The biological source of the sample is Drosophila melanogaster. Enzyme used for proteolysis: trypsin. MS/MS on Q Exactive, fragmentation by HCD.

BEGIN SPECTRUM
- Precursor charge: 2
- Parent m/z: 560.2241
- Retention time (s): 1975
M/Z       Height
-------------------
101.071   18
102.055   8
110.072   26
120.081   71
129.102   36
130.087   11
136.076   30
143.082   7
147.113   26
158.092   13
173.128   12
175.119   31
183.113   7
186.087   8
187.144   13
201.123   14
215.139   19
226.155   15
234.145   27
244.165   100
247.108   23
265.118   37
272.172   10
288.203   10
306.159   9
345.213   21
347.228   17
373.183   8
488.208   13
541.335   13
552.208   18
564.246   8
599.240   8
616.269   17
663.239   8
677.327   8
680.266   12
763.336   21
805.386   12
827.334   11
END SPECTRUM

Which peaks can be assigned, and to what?
immonium Q (101.071) | a1 (102.055) | immonium F (120.081) | immonium Y (136.076) | y1-NH3 (158.092) | y1 (175.119) | a2 (265.118) | y3-CH4SO (373.183) | y4-CH4SO (488.208) | y4 (552.208) | y5-CH4SO (616.269) | y5-NH3 (663.239) | y5 (680.266) | y6-CH4SO (763.336) | y6 (827.334)

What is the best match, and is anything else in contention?
  EYFQDM(ox)DR	99%